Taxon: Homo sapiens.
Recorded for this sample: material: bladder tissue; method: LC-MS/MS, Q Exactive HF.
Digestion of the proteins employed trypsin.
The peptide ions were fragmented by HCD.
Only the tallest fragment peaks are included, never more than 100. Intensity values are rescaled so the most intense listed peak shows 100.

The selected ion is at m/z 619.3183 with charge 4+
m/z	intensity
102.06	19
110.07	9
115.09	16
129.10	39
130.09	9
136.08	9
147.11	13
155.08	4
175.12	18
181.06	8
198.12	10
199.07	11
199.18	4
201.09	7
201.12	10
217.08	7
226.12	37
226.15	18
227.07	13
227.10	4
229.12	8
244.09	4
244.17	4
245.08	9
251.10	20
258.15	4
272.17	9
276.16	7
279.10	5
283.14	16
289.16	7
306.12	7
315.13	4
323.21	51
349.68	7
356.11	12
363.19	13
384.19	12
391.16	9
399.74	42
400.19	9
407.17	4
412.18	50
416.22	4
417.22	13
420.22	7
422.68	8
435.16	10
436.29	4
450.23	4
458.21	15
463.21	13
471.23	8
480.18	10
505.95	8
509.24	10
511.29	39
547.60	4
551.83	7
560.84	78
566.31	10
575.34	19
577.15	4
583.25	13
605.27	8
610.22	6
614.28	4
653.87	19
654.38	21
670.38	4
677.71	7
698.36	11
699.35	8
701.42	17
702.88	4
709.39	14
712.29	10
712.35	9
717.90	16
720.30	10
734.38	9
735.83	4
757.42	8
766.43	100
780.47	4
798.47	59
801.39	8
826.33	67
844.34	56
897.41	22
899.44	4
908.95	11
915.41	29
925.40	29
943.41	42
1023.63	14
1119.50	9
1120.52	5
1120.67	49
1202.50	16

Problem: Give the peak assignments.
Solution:
147.11 y1+
276.16 y2+
363.19 y3+
701.42 y6+
798.47 y7+
399.74 y7++
1023.63 y9+
1120.67 y10+
560.84 y10++
653.87 y12++
717.90 y13++
766.43 y14++
511.29 y14+++
245.08 b2+
844.34 b7+
422.68 b7++
943.41 b8+
129.10 y1-H2O+
130.09 y1-NH3+
258.15 y2-H2O+
780.47 y7-H2O+
551.83 y10-H2O++
709.39 y13-NH3++
757.42 y14-H2O++
227.07 b2-H2O+
356.11 b3-H2O+
583.25 b5-H2O+
712.29 b6-H2O+
826.33 b7-H2O+
925.40 b8-H2O+
463.21 b8-H2O++
102.06 a1+
217.08 a2+
915.41 a8+
198.12 internal PQ-CO
201.09 internal EA
226.12 internal PQ
226.15 internal PK
227.10 internal EP
244.09 internal EN
283.14 internal PQG
315.13 internal QGE
323.21 internal PPK
400.19 internal REN
412.18 internal PQGE
436.29 internal KPPL
471.23 internal AREN
509.24 internal PQGEP
654.38 y12++ iso1

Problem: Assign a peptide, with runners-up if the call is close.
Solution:
#1 EDEARENVPQGEPPKPPLKSEK 99%

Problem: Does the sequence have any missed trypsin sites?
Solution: Yes: after R5 and K19 (2 in all).

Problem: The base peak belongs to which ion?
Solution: The ion observed at m/z 766.43 is y14++. It represents the last 14 residues (PQGEPPKPPLKSEK), charge 2+.